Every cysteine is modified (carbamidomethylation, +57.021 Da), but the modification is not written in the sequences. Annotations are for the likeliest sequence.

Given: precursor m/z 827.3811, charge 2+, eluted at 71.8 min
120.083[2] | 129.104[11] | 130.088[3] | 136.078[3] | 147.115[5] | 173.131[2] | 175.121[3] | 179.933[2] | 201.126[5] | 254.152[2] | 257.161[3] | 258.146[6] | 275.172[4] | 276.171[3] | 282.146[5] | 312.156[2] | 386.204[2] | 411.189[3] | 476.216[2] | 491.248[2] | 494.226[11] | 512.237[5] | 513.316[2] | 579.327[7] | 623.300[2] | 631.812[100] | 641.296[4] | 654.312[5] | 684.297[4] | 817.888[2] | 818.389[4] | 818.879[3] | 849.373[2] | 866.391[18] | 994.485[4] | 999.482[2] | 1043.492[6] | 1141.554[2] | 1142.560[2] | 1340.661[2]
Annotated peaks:
| m/z | ion |
|---|---|
| 175.121 | y1 +R |
| 579.327 | y5 |
| 631.812 | y11^2 |
| 623.300 | y11-NH3^2 |
| 818.389 | prec-H2O^2 |
| 818.879 | prec-NH3^2 |
| 684.297 | internal PRDAED |
| 120.083 | immonium F |
| 136.078 | immonium Y |
Assignment: FEDPRDAEDAIYGR, probability 0.60
Measured neutral mass: 1652.748 Da

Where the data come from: Sampled organism(s): Homo sapiens. Sample details: strain: A375 melanoma cell line; material: cells; extract: streptavidin enrichment of biotinylated proteins. Proteolysis was carried out with trypsin. Mass spectrometer Q Exactive, fragmentation HCD.